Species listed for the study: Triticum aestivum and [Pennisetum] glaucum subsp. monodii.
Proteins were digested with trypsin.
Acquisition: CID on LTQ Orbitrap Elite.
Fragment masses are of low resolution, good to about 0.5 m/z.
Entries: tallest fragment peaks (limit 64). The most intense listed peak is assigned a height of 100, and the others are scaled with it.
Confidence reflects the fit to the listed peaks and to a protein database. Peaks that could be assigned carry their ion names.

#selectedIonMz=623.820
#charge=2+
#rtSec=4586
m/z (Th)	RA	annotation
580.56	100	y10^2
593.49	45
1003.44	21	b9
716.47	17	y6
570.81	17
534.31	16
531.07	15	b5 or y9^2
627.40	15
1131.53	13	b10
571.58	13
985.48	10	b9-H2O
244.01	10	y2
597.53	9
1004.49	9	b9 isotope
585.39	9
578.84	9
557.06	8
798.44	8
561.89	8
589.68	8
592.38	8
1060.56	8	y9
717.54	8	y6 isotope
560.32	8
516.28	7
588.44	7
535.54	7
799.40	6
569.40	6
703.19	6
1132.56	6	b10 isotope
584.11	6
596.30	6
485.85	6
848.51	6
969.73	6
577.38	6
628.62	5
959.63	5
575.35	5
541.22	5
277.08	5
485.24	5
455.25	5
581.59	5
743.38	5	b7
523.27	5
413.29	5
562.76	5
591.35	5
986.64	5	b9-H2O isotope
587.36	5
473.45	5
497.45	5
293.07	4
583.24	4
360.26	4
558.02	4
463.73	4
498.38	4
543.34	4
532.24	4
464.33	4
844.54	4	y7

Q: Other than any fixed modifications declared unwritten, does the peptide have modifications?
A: No, there is none to report.

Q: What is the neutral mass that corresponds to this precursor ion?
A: Using (m/z − 1.00728) × 2, the mass is 1245.625 Da.

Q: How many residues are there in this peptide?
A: Length: 11 residues.

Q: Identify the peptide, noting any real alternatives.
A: SVTDQPDFLKP, 0.99

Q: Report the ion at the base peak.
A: For m/z 580.56, the assignment is y10^2: the last 10 residues (VTDQPDFLKP), charge 2+.